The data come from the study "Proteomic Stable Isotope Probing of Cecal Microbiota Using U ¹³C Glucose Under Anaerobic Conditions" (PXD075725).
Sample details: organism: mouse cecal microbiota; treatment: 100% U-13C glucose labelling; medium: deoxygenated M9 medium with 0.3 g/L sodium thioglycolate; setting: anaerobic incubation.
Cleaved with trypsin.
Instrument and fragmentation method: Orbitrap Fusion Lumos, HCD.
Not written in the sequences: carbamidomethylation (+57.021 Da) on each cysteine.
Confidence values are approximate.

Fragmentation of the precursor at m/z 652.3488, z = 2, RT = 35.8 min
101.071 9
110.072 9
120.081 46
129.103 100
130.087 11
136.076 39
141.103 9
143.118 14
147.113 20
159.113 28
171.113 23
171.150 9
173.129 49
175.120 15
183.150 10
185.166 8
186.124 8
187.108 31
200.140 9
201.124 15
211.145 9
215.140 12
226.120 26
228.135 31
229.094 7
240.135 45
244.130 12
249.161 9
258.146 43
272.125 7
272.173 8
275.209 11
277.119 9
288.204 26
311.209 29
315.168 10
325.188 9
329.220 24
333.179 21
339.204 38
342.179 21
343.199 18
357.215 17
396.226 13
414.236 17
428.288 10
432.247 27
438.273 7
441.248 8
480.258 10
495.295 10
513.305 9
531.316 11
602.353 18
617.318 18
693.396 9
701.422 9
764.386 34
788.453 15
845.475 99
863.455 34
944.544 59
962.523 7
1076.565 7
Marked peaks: 175.12 y1, 480.26 y4, 617.32 y5, 764.39 y6, 863.46 y7, 962.52 y8, 1076.57 y9, 228.14 b2, 342.18 b3, 441.25 b4, 200.14 a2, 110.07 immonium H, 120.08 immonium F
Best match: LNNVVFHFTGR, 99%
Chemical formula: C60H90N18O15 | Error: -0.2 ppm | Backbone bonds with an ion: 7 of 10 | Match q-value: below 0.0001
Looks chimeric with: LGSVVGSVAVVGEK (2+, m/z 650.88): 147.11 y1, 171.11 b2, 258.15 b3, 333.18 y3, 357.22 b4, 432.25 y4, 513.31 b6, 531.32 y5, 602.35 y6, 701.42 y7, 788.45 y8, 845.48 y9, 944.54 y10